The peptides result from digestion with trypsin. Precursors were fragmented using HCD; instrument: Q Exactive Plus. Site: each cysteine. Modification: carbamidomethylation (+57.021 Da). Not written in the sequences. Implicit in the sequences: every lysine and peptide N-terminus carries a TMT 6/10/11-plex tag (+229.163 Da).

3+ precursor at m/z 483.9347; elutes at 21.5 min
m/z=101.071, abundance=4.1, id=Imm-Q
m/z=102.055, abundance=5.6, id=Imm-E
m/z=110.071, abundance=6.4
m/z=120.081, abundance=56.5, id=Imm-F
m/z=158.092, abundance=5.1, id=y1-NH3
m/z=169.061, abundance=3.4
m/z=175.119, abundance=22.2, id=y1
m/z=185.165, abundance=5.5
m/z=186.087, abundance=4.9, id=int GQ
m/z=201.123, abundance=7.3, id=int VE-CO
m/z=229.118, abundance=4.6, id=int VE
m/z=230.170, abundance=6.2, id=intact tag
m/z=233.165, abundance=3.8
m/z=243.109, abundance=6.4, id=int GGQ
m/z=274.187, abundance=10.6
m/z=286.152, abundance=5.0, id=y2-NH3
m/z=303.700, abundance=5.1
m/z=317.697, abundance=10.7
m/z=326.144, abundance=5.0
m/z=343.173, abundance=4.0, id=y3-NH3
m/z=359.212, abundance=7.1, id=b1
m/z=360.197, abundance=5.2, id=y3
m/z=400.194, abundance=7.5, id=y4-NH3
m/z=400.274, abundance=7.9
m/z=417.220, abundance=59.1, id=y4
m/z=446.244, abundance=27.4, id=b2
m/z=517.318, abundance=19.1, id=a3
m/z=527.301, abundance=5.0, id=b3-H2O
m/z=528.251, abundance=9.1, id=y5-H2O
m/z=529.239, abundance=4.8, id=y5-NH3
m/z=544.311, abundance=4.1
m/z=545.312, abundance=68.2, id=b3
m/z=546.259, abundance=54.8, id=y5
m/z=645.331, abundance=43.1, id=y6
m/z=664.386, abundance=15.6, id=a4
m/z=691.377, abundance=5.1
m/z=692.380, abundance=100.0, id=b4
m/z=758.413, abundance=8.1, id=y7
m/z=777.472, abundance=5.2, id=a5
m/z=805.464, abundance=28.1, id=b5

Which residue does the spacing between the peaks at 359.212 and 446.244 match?
Difference 87.032, in line with serine (S) (residue mass 87.032).

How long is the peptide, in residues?
Peptide length = 11 residues.

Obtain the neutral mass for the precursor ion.
Evaluating 3 × (m/z − 1.00728) gives 1448.782 Da.

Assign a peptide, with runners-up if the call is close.
1. ESVFIVEGGQR (0.99)

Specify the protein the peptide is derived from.
Prohibitin-2 (PHB2, Q5ZMN3), residues 38 to 48.